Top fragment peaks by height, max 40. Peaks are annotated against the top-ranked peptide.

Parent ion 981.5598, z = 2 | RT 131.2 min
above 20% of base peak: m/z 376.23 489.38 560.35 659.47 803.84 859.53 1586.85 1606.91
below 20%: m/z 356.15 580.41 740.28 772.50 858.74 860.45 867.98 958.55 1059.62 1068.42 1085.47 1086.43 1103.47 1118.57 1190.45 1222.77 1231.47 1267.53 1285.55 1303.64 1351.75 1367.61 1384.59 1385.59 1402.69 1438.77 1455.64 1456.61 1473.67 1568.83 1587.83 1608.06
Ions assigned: y1 +K[TMT6plex] at 376.23; y2 +I at 489.38; y3 +A at 560.35; y4 +V at 659.47; y5 +L at 772.50; y6 +S at 859.53; y7 +V at 958.55; y8 +T at 1059.62; y9 +Y at 1222.77; y10 +E at 1351.75; y11 +S at 1438.77; y13 +PA at 1606.91; y13^2 at 803.84; y14^2 +Q at 867.98; b3 +NLQ at 356.15; b7 at 740.28; b10 +YTV at 1103.47; b11 +S at 1190.45; b12 +L at 1303.64; b13 +V at 1402.69; b14 +A at 1473.67; b15 +I at 1586.85; b10-H2O at 1085.47; b12-H2O at 1285.55; b13-H2O at 1384.59; b14-H2O at 1455.64; b15-H2O at 1568.83; y6 M+1 at 860.45; b15 M+1 at 1587.83; y13 M+1 at 1608.06
Hits: {"NLQPASEYTVSLVAIK[TMT6plex]": "99%"}
Mods: a TMT 6/10/11-plex tag on K16
Elemental formula: C86[13C]4H149N20[15N]O27
Monoisotopic mass: 1961.1036 Da
Backbone bonds with an ion: 13 of 15
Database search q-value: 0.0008
Source protein: Fibronectin (FN1, P02751)
Precursor neutral mass: 1961.105 Da
Order not shown by the fragments: N1-L2, P4-A5

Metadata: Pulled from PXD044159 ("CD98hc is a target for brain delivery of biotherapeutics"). Sampled organism(s): Homo sapiens. The protease used was trypsin. Run on Orbitrap Fusion, fragmented with CID. Fragments were measured at unit resolution, so match them within 0.5 m/z.